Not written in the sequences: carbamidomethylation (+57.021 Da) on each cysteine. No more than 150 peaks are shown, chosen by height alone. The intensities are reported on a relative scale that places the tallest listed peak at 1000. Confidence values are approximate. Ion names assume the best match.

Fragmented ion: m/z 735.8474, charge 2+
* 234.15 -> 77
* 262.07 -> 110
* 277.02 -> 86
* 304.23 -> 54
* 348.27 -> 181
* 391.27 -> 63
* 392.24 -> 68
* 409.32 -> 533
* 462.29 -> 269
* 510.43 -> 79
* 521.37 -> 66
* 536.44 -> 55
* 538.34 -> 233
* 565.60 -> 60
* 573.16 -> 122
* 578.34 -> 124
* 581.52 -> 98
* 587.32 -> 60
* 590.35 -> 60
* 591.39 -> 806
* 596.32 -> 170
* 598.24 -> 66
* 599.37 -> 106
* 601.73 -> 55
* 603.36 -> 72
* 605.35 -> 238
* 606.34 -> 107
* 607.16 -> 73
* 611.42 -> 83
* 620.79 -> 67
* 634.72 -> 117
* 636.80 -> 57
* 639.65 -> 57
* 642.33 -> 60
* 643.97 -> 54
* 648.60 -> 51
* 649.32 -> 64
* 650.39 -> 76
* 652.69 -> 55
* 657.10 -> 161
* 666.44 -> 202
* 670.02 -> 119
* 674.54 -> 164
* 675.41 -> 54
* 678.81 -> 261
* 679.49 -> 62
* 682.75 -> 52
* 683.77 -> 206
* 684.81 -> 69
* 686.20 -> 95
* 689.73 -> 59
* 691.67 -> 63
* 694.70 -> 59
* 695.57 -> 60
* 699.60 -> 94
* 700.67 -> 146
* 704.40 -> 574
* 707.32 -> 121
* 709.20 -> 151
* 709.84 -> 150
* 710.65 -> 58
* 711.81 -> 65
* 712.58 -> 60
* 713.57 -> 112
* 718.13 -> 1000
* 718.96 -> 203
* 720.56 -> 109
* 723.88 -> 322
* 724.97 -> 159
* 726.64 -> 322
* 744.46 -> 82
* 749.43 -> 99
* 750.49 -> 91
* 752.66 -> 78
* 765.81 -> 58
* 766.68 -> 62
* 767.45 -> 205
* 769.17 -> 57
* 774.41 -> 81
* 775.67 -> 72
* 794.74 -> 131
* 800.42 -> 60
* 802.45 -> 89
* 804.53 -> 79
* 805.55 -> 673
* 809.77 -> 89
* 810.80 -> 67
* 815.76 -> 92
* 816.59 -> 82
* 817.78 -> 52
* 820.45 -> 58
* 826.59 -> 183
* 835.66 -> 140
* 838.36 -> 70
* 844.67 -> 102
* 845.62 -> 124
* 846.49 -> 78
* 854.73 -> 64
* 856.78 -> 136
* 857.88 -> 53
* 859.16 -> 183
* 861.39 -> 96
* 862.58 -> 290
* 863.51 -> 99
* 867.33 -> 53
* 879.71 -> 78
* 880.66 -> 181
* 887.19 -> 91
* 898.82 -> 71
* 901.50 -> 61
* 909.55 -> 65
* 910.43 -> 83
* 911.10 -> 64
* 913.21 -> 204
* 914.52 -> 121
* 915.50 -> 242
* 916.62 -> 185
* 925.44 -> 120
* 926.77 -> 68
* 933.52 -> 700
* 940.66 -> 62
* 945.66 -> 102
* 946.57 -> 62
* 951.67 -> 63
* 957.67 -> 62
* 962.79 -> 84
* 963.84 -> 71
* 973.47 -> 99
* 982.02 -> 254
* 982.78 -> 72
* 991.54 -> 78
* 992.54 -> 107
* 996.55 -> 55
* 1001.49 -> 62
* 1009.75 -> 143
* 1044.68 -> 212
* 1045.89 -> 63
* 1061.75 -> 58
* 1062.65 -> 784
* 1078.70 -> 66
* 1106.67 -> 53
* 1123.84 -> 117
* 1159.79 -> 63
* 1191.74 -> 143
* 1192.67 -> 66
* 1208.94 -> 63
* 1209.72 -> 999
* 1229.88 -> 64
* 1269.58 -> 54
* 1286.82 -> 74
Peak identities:
m/z 234.15: a2
m/z 348.27: y2
m/z 391.27: b3-H2O
m/z 392.24: b3-NH3
m/z 409.32: b3
m/z 462.29: y3
m/z 510.43: a4
m/z 521.37: b4-NH3
m/z 538.34: b4
m/z 591.39: y4
m/z 649.32: b5-NH3
m/z 666.44: b5
m/z 704.40: y5
m/z 726.64: precursor-H2O²⁺
m/z 749.43: b6-H2O
m/z 767.45: b6
m/z 805.55: y6
m/z 862.58: b7-H2O
m/z 880.66: b7
m/z 933.52: y7
m/z 991.54: b8-H2O
m/z 992.54: b8-NH3
m/z 1062.65: y8
m/z 1106.67: b9-NH3
m/z 1209.72: y9
m/z 1269.58: b10-NH3
m/z 1286.82: b10
Possible identities: {"NFFEQTLENYR(+10.01)": 0.99}
Modifications: a heavy SILAC label on R11; Elemental formula: C60[13C]6H93N13[15N]4O21; Calculated monoisotopic mass: 1469.6815 Da; Mass error: -0.8 ppm; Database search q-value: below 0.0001; From protein: 3'-5' exonuclease DinG (dinG, Q99U34); Species: Staphylococcus aureus; Neutral mass: 1469.680 Da; Order taken from the database: N1-F2

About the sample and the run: Sample organism: Staphylococcus aureus subsp. aureus str. Newman. Protease for the digest: trypsin. Fragmentation | CID. Fragment tolerance: 0.5 m/z.